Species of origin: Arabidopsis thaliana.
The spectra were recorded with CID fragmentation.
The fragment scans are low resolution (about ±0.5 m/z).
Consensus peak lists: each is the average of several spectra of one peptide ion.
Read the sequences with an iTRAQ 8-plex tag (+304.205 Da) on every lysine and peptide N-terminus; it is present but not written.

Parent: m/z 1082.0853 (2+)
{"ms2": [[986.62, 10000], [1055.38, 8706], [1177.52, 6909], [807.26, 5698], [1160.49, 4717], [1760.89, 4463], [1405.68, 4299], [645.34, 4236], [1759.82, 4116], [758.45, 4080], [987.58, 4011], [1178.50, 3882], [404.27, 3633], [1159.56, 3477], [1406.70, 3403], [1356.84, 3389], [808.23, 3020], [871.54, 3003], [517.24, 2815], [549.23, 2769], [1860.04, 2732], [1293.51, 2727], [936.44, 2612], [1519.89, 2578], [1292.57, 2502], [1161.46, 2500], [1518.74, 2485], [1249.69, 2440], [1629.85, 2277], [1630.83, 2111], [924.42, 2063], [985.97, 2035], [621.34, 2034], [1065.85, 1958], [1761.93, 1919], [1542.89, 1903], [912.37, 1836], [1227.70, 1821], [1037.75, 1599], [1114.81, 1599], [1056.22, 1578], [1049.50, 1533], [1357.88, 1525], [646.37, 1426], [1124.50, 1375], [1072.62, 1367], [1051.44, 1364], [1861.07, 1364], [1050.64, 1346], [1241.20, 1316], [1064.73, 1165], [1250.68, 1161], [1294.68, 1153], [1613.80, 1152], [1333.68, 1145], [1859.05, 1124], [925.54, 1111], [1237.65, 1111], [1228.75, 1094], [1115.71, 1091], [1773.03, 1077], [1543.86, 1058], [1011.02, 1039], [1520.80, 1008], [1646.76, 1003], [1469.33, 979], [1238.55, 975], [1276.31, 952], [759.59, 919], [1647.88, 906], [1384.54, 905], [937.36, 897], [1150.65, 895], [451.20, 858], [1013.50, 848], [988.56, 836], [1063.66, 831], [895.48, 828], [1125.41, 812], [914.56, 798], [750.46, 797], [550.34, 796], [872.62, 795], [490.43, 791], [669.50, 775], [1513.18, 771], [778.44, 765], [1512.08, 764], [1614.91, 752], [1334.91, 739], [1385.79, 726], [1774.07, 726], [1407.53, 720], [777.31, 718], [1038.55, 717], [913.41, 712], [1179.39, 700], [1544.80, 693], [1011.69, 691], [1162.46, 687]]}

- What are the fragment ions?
  986.62 (b6), 1177.52 (y10), 807.26 (y7), 1160.49 (y10-NH3), 1760.89 (y15 M+1), 1405.68 (y12), 645.34 (b3), 1759.82 (y15), 758.45 (b4), 987.58 (b6 M+1), 1178.50 (y10 M+1), 404.27 (b1), 1406.70 (y12 M+1), 1356.84 (b9), 808.23 (y7 M+1), 871.54 (b5), 517.24 (b2), 1860.04 (b14), 936.44 (y8), 1519.89 (y13 M+1), 1292.57 (y11), 1161.46 (y10-NH3 M+1), 1518.74 (y13), 621.34 (y5), 1542.89 (b11), 1227.70 (b8), 1114.81 (b7), 1049.50 (y9), 1357.88 (b9 M+1), 646.37 (b3 M+1), 1861.07 (b14 M+1), 1228.75 (b8 M+1), 1115.71 (b7 M+1), 1773.03 (b13), 1543.86 (b11 M+1), 1646.76 (y14), 759.59 (b4 M+1), 1647.88 (y14 M+1), 937.36 (y8 M+1), 750.46 (y6), 872.62 (b5 M+1), 490.43 (y4), 1774.07 (b13 M+1)

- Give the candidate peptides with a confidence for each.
  VLQILDQLEGEMVSER
Chance of being right: 99%